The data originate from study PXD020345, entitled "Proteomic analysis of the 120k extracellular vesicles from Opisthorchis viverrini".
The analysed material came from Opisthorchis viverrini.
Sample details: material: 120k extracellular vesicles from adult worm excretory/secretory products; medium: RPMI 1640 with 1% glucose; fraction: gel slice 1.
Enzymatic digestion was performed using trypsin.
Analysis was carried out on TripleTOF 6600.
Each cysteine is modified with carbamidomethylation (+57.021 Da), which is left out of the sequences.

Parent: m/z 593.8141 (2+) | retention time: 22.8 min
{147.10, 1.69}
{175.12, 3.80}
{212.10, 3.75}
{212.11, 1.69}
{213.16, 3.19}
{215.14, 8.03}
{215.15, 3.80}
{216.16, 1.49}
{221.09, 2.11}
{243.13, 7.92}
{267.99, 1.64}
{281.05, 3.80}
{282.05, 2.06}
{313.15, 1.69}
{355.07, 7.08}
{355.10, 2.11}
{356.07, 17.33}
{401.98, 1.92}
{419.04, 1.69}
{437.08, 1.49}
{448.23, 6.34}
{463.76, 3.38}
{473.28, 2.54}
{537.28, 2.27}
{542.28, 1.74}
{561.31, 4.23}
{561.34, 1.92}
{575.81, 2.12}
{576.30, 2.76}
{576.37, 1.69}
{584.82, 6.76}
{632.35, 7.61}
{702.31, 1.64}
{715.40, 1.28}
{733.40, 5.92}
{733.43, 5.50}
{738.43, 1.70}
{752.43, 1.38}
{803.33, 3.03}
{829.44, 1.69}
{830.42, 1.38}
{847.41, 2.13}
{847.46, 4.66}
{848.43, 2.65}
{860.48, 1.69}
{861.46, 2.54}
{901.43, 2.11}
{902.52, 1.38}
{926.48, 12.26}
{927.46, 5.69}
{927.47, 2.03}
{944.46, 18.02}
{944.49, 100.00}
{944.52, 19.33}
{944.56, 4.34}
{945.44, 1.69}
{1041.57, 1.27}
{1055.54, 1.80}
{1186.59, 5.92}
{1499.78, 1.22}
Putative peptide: IEPNTALCLR, 99%
Modifications: only the fixed ones; Molecular formula: C50H87N15O16S; Calculated mass: 1185.6176 Da; Precursor mass error: -3.3 ppm; Explained intensity: 52%; Backbone bonds with an ion: 7 of 9; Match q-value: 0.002; Protein match: Major vault protein repeat domain-containing protein (T265_16200, A0A074YU46); Residues: 19-28; Taxon: Opisthorchis viverrini; Neutral mass: 1185.614 Da; Residues the ladder does not order: C8-R10
Fragment assignments:
215.14 a2
243.13 b2
448.23 y3
537.28 y9^2+
561.31 y4
584.82 precursor-H2O^2+
632.35 y5
715.40 y6-H2O
733.40 y6
829.44 y7-H2O
830.42 y7-NH3
847.46 y7
926.48 y8-H2O
927.47 y8-NH3
944.49 y8
1055.54 y9-H2O